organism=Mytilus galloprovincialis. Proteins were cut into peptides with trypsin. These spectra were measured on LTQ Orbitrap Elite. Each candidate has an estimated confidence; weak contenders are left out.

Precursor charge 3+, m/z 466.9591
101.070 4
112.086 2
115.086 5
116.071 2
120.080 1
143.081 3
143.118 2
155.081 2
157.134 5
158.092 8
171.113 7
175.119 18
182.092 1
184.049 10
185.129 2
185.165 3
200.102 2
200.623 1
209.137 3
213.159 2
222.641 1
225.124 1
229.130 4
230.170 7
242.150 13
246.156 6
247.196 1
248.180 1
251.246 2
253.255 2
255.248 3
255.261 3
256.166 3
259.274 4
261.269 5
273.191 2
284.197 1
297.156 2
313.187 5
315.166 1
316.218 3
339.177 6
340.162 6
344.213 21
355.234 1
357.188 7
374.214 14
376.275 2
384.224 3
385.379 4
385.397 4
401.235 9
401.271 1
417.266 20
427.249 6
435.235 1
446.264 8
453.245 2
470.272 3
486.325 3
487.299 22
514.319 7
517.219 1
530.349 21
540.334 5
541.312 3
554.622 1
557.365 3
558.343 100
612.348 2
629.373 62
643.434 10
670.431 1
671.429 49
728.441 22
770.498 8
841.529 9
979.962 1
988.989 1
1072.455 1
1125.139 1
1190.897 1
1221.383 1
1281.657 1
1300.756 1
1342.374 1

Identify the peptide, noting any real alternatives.
1) [+229.1629]-NTLLVAALQAR, 99%

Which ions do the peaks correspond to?
175.119	y1
246.156	y2
374.214	y3
487.299	y4
629.373	y6
728.441	y7
344.213	b1
558.343	b3
671.429	b4
770.498	b5
841.529	b6
158.092	y1-NH3
229.130	y2-NH3
357.188	y3-NH3
470.272	y4-NH3
612.348	y6-NH3
427.249	b2-H2O
540.334	b3-H2O
541.312	b3-NH3
316.218	a1
417.266	a2
530.349	a3
643.434	a4
115.086	int. AA-CO
143.081	int. AA
143.118	int. VA-CO
157.134	int. AL-CO
171.113	int. VA
185.129	int. AL
185.165	int. LV-CO
200.102	int. QA
213.159	int. LV
242.150	int. LQ
256.166	int. AAL
284.197	int. LVA
313.187	int. ALQ
355.234	int. LVAA
384.224	int. AALQ
101.070	imm. Q
112.086	imm. R-NH3
230.170	intact tag